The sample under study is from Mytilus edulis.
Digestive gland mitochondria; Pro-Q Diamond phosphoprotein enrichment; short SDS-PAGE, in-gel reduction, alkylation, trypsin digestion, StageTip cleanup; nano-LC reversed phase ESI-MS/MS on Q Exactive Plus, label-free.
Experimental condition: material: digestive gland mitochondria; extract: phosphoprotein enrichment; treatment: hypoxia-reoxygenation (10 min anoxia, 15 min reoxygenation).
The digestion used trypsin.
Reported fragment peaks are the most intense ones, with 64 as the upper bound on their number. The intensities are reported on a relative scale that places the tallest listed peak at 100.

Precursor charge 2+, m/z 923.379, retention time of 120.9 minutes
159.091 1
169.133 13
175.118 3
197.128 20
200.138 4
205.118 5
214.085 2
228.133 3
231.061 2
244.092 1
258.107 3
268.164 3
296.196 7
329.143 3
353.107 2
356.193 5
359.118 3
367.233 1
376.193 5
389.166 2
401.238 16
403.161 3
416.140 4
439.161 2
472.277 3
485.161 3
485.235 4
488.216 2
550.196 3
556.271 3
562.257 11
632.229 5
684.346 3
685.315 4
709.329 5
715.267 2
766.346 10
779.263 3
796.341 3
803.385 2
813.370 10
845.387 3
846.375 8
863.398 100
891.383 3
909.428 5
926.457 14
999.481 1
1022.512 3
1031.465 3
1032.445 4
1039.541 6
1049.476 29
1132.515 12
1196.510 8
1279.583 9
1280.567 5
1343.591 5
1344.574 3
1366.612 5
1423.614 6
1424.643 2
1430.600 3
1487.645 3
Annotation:
175.12 → y1 +R
376.19 → y3 +NS
562.26 → y5 +GE
709.33 → y6 +F
766.35 → y7 +G
863.40 → y8 +P
1049.48 → y9 +W
1196.51 → y10 +M[+15.9949]
1343.59 → y11 +F
1430.60 → y12 +S
1487.65 → y13 +G
231.06 → b2 +DD
359.12 → b3 +Q
416.14 → b4 +G
845.39 → y8-H2O
846.38 → y8-NH3
1031.47 → y9-H2O
1032.45 → y9-NH3
1132.52 → y10-CH4SO
1279.58 → y11-CH4SO
1366.61 → y12-CH4SO
485.16 → b5-H2O
632.23 → b6-H2O
779.26 → b7-H2O
891.38 → parent-CH4SO^2
244.09 → DQ internal
439.16 → GSFM[+15.9949] internal
488.22 → PGFGE internal
159.09 → immonium W
Possible sequences: {"DDQGSFM[+15.9949]WPGFGENSR": 0.99}
Modifications: oxidation on M7; Elemental formula: C79H108N22O28S; Backbone bonds with an ion: 12 of 15; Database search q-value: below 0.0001; From protein: phosphoenolpyruvate carboxykinase (GTP) (MEDL_62346, A0A8S3VAP4); Taxon: Mytilus edulis; Measured neutral mass: 1844.743 Da; Stretches of unproven order: G12-E13, N14-S15